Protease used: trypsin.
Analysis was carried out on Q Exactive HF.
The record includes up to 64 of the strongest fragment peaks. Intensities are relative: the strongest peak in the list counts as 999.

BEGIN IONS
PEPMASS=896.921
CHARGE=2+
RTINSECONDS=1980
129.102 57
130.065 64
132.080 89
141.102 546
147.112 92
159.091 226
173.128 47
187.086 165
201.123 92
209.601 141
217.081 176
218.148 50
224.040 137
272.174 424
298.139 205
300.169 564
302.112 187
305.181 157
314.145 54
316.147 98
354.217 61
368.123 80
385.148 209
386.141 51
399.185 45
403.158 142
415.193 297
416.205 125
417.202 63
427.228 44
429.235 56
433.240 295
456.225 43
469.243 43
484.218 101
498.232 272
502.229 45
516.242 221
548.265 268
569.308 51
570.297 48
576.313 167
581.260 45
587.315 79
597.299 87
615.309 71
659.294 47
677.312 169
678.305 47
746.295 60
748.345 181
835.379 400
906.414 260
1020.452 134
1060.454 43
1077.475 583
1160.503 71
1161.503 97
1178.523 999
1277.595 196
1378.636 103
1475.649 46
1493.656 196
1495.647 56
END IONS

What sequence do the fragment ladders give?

Precursor neutral mass is 1791.827 Da (m/z 896.921, charge state 2+).

For the y series, read from the C-terminus and start from water plus a proton (19.018):
y1 147.112: +128.094 = K
y2 218.148: +71.036 = A
y3 305.181: +87.033 = S
y4 433.240: +128.059 = Q
y5 548.265: +115.025 = D
y6 677.312: +129.047 = E
y7 748.345: +71.033 = A
y8 835.379: +87.034 = S
y9 906.414: +71.035 = A
y10 1020.452: +114.038 = N
y11 1077.475: +57.023 = G
y12 1178.523: +101.048 = T
y13 1277.595: +99.072 = V
y14 1378.636: +101.041 = T
y15 1493.656: +115.020 = D
Mass difference, last y ion to MH+: 299.18 = a gap that could be L/I + W

Series: b; read from: N-terminus; start: a proton (1.007):
b2 300.169: +299.162 = a gap that could be L/I + W
b3 415.193: +115.024 = D
b4 516.242: +101.049 = T
b5 615.309: +99.067 = V

That gives [gap 299.162]DTVTGNASAEDQSAK; these steps do not settle the rest.

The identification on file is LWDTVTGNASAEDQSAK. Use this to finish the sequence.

299.162: LW, 299.163 by calculation
Whole peptide: calculated 1791.828 Da, measured 1791.827.

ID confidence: near certain, 99%
Assigned peaks: 129.102 -> y1-H2O, 147.112 -> y1, 159.091 -> immonium W, 201.123 -> y2-NH3, 217.081 -> DT internal, 218.148 -> y2, 272.174 -> a2, 298.139 -> DTV-H2O internal, 300.169 -> b2, 302.112 -> WD internal, 305.181 -> y3, 316.147 -> DTV internal, 385.148 -> WDT-H2O internal, 403.158 -> WDT internal, 415.193 -> b3, 433.240 -> y4, 498.232 -> b4-H2O, 502.229 -> WDTV internal, 516.242 -> b4, 548.265 -> y5, 581.260 -> y12-NH3^2+, 587.315 -> a5, 597.299 -> b5-H2O, 615.309 -> b5, 659.294 -> y6-H2O, 677.312 -> y6, 748.345 -> y7, 835.379 -> y8, 906.414 -> y9, 1020.452 -> y10, 1060.454 -> y11-NH3, 1077.475 -> y11, 1160.503 -> y12-H2O, 1161.503 -> y12-NH3, 1178.523 -> y12, 1277.595 -> y13, 1378.636 -> y14, 1475.649 -> y15-H2O, 1493.656 -> y15